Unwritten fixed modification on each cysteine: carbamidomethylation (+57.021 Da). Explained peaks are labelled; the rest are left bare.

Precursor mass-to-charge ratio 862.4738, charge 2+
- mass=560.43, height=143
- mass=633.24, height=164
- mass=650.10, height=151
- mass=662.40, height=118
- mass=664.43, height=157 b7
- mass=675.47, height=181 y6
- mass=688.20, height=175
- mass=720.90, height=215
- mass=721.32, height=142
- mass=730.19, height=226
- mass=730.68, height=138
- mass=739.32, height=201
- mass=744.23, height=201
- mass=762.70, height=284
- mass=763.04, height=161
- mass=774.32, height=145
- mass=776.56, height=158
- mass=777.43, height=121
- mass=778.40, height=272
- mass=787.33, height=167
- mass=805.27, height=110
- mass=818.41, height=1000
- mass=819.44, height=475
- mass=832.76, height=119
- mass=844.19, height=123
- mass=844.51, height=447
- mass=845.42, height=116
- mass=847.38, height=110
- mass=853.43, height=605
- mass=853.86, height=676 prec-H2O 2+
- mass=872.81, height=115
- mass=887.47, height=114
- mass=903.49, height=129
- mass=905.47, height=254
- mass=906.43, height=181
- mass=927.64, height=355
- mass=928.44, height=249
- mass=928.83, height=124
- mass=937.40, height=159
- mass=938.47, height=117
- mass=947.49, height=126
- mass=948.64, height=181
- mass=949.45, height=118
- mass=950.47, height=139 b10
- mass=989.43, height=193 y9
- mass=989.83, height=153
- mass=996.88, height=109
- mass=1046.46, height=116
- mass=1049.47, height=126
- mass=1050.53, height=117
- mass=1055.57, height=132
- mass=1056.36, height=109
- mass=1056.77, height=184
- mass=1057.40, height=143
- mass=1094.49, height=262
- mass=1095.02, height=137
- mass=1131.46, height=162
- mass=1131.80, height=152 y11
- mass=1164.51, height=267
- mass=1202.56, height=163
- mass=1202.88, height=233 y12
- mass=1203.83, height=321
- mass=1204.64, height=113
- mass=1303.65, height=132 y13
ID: AIVHTAAASQVGQMLVK [99%]
Calculated mass: 1722.9451 Da
Matched intensity: 14%
Bond coverage: 7 of 16
From protein: Enoyl reductase (ER) domain-containing protein (AB1Y20_017177, A0AB34ICU7)
Residues: 155-171
Protein's organism: Prymnesium parvum

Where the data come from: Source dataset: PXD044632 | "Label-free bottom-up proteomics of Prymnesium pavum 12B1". The sample material stems from Prymnesium parvum. Protease for the digest: trypsin. Spectra were acquired by CID fragmentation; the instrument was Orbitrap Fusion. Expect fragment mass errors of up to 0.5 m/z.